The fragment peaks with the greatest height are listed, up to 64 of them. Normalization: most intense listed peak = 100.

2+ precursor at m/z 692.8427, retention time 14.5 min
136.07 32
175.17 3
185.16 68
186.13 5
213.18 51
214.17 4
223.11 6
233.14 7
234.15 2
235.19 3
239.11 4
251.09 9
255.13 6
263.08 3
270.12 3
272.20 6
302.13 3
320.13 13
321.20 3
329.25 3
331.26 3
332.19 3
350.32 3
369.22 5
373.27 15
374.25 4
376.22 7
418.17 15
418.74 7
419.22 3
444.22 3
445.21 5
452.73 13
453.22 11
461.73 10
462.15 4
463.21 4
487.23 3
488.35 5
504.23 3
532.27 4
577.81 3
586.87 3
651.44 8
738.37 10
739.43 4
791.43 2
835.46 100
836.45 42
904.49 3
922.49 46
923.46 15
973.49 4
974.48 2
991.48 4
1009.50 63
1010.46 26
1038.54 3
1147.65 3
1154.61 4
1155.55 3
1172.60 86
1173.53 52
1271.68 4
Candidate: LVYSSPSYDTPR
Reliability: 99%
Modified residues: none | Precursor mass error: +2.7 ppm | Share of listed intensity explained: 83% | Backbone bonds with an ion: 11 of 11 | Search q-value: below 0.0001 | Organism: Nitrosopumilus maritimus | Precursor neutral mass: 1383.671 Da
Identified fragments:
  175.17 y1
  272.20 y2
  373.27 y3
  488.35 y4
  651.44 y5
  738.37 y6
  835.46 y7
  418.17 y7++
  922.49 y8
  461.73 y8++
  1009.50 y9
  1172.60 y10
  586.87 y10++
  1271.68 y11
  213.18 b2
  376.22 b3
  255.13 y2-NH3
  904.49 y8-H2O
  452.73 y8-H2O++
  991.48 y9-H2O
  1154.61 y10-H2O
  445.21 b4-H2O
  532.27 b5-H2O
  185.16 a2
  136.07 immonium Y
  374.25 y3 13C
  739.43 y6 13C
  836.45 y7 13C
  923.46 y8 13C
  1010.46 y9 13C
  1173.53 y10 13C

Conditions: The sample derives from Nitrosopumilus maritimus SCM1. Recorded for this sample: strain: SCM1; material: whole cells; medium: trace metal clean medium with 1 mM ammonia. Digested with trypsin. Instrument of acquisition: Orbitrap Fusion. Fragments were measured at unit resolution, so match them within 0.5 m/z.